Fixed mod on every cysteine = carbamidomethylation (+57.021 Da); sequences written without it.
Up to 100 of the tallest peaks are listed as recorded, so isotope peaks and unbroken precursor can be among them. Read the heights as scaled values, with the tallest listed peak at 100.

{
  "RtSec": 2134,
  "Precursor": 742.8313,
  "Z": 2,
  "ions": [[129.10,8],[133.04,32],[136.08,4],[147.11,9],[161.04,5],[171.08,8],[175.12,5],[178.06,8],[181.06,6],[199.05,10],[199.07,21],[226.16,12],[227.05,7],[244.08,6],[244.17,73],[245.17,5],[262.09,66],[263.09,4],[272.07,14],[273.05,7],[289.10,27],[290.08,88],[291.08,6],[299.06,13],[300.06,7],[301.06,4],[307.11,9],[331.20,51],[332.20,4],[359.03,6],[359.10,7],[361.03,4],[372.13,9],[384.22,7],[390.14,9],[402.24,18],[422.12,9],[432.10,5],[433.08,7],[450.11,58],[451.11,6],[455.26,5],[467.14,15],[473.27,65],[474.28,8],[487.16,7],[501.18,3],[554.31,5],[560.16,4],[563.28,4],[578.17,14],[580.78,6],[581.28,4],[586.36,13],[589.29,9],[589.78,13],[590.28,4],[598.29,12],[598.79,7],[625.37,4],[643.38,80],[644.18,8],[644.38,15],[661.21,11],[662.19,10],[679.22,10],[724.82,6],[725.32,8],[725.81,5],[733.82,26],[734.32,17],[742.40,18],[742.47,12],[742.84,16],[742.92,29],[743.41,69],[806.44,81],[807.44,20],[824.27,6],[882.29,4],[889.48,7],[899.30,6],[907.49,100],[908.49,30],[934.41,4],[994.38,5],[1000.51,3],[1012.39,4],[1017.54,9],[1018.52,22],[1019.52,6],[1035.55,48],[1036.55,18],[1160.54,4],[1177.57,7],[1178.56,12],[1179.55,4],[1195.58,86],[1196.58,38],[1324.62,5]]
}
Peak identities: 907.49 is y9, 290.08 is b2, 1195.58 is y11, 806.44 is y8, 643.38 is y7, 244.17 is y2, 262.09 is a2, 473.27 is y5, 450.11 is b3, 331.20 is y3, 1035.55 is y10, 1196.58 is y11 13C, 133.04 is a1, 908.49 is y9 13C, 289.10 is int(CQ), 733.82 is p-H2O^2, 1018.52 is y10-NH3, 807.44 is y8 13C, 402.24 is y4, 1036.55 is y10 13C, 734.32 is p-H2O^2 13C, 644.38 is y7 13C, 272.07 is b2-H2O, 578.17 is b4, 586.36 is y6, 589.78 is y11-NH3^2, 598.29 is y11^2, 1178.56 is y11-NH3, 226.16 is y2-H2O, 661.21 is b5-H2O, 662.19 is b5-NH3, 679.22 is b5, 422.12 is a3, 390.14 is int(CQT), 147.11 is y1, 589.29 is y11-H2O^2, 1017.54 is y10-H2O, 372.13 is int(CQT-H2O), 474.28 is y5 13C, 129.10 is y1-H2O, 384.22 is y4-H2O, 1177.57 is y11-H2O, 598.79 is y11^2 13C, 889.48 is y9-H2O, 1019.52 is y10-NH3 13C, 451.11 is b3 13C, 824.27 is b6-H2O, 899.30 is b7, 291.08 is b2 13C, 1324.62 is y12, 245.17 is y2 13C, 432.10 is b3-H2O, 455.26 is y5-H2O, 994.38 is b8-H2O, 590.28 is y11-NH3^2 13C, 1012.39 is b8, 332.20 is y3 13C, 1179.55 is y11-NH3 13C, 625.37 is y7-H2O, 263.09 is a2 13C, 136.08 is Y immonium, 560.16 is b4-H2O
Proposed peptide: CECQTYGIAASPK (prob. 0.99)
Mods: only the fixed ones
Formula: C61H97N17O22S2
Mass error: +3.0 ppm
Share of listed intensity explained: 79%
Species: Cricetulus griseus
Neutral mass: 1483.648 Da
Order not shown by the fragments: none

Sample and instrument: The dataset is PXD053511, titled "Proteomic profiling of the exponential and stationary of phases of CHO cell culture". Sample organism: Cricetulus griseus. Recorded for this sample: strain: CHO-K1GS (non-antibody producing); material: cell pellet; medium: CD FortiCHO with 4 mM L-glutamine; treatment: cycloheximide before harvest; dose: 100 µg/ml for 5 min; time: 96 h (exponential phase). Protease used: trypsin. The measurements used Orbitrap Eclipse as the mass spectrometer and HCD for fragmentation.